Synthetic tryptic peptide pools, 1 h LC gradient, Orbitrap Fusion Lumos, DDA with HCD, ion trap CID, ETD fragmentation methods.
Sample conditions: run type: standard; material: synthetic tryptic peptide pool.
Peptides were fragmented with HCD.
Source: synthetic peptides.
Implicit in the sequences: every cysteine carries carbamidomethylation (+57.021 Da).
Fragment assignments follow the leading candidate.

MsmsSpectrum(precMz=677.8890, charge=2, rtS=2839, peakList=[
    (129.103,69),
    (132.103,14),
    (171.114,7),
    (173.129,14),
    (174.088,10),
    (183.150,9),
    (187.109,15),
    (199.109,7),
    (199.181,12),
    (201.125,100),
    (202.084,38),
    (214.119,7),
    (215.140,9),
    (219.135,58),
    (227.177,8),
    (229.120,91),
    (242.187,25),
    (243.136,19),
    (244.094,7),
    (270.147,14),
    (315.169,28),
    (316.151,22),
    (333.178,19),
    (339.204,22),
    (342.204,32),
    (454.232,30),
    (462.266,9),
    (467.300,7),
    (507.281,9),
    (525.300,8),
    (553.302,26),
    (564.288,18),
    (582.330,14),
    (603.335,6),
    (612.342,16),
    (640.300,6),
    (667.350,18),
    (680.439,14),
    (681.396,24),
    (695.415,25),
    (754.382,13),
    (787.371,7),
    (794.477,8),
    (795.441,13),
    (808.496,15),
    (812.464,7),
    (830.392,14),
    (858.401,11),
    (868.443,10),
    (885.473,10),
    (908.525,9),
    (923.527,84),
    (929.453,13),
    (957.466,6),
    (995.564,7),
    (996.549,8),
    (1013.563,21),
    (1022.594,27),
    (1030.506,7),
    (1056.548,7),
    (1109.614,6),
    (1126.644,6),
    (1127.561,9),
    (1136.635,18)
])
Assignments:
y(1) 132.103
int(NS-CO) 174.088
int(LL-CO) 199.181
a(2) 201.125
int(NS) 202.084
int(VN) 214.119
y(2) 219.135
int(LL) 227.177
b(2) 229.120
int(LK) 242.187
int(QD) 244.094
y(3)-H2O 315.169
y(3)-NH3 316.151
y(3) 333.178
int(PIQ) 339.204
b(3) 342.204
int(PIQD) 454.232
b(8)(2+) 462.266
int(KPIQ) 467.300
int(PIQDV) 553.302
b(11)-H2O(2+) 603.335
b(11)(2+) 612.342
int(PIQDVN) 667.350
b(6) 680.439
b(7) 808.496
y(8)-NH3 868.443
y(8) 885.473
b(8) 923.527
y(9)-H2O 995.564
y(9)-NH3 996.549
y(9) 1013.563
b(9) 1022.594
y(10) 1126.644
b(10) 1136.635
Top candidate: DLLKPIQDVNSL [firm]
Chemical formula: C60H103N15O20
Precursor error: +9.6 ppm
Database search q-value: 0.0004
Peptide ends: one end was not made by the enzyme
Residues whose order the peaks leave open: D1-L2, P5-I6